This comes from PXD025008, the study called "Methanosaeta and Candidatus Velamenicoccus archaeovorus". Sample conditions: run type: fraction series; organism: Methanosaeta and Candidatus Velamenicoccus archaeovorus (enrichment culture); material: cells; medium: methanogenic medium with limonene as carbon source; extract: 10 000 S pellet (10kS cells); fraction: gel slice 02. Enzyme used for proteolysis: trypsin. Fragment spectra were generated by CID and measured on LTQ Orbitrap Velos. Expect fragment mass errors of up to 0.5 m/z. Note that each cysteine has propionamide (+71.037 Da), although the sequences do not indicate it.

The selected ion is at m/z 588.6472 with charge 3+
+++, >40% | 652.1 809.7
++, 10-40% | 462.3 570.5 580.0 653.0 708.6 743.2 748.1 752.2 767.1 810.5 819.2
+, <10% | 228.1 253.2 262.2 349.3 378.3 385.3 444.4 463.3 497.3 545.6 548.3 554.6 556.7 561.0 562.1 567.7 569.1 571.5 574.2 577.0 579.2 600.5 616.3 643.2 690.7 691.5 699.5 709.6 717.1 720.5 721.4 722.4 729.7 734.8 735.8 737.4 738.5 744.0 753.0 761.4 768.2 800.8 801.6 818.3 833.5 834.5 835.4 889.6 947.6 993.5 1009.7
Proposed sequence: IRDITRPATYDISDK 99%
PTMs: none | Chemical formula: C76H126N22O26 | Monoisotopic mass: 1762.9214 Da | Error: -0.9 ppm | Matched intensity: 52% | Measured neutral mass: 1762.920 Da
Explained peaks:
- 262.2: y2
- 349.3: y3
- 385.3: b3
- 462.3: y4
- 463.3: y4 13C
- 652.1: b11++
- 690.7: y12++
- 708.6: b12++
- 743.2: b13-H2O++ or b13-NH3++
- 748.1: y13++
- 752.2: b13++
- 809.7: b14++